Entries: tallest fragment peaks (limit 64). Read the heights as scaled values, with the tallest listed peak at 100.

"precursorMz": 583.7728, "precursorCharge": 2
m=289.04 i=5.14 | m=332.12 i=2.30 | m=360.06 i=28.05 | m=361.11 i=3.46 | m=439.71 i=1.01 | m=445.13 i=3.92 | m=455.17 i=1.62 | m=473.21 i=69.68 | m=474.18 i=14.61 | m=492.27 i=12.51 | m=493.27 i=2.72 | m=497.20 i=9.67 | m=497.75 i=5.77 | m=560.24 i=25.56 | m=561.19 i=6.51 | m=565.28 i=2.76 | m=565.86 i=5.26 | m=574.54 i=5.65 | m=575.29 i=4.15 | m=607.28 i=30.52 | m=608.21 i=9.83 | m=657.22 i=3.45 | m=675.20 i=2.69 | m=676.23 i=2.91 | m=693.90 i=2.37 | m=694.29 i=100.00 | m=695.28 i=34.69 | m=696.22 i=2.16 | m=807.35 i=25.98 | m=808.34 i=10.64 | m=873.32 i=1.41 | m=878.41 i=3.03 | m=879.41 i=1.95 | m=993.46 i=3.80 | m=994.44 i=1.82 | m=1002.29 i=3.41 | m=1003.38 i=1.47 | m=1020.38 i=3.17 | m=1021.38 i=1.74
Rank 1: [+42.0106]-MDAISDPTFK (confidence 99%)
Chemical formula: C51H79N11O18S
Monoisotopic mass: 1165.5325 Da
Mass error: -1.3 ppm
Matched intensity: 93%
Bonds covered: 8 of 9
Source protein: General transcription and DNA repair factor IIH subunit TFB4 (TFB4, Q12004)
Position in protein: 1-10
Protein's organism: Saccharomyces cerevisiae
Measured neutral mass: 1165.531 Da
Peak assignments:
694.29	y6
473.21	b4
695.28	y6 iso1
607.28	y5
360.06	b3
807.35	y7
560.24	b5
474.18	b4 iso1
492.27	y4
808.34	y7 iso1
608.21	y5 iso1
497.20	y9++
561.19	b5 iso1
289.04	b2
445.13	a4
993.46	y9
361.11	b3 iso1
657.22	b6-H2O
1002.29	b9-H2O
1020.38	b9
878.41	y8
676.23	y6-H2O
493.27	y4 iso1
675.20	b6
332.12	a3
879.41	y8 iso1
994.44	y9 iso1
1021.38	b9 iso1
455.17	b4-H2O
873.32	b8

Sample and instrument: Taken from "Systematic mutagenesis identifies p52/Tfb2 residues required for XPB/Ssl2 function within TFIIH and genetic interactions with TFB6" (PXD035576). The sample material stems from Saccharomyces cerevisiae. Experimental condition: material: Rad3-protein A immunoprecipitate (TFIIH) from whole-cell extract; medium: CSM minus leucine; extract: IgG pull-down, TEV elution, trypsin digest. The protein sample was treated with trypsin for digestion. Spectra from Orbitrap Eclipse. The fragment scans are low resolution (about ±0.5 m/z).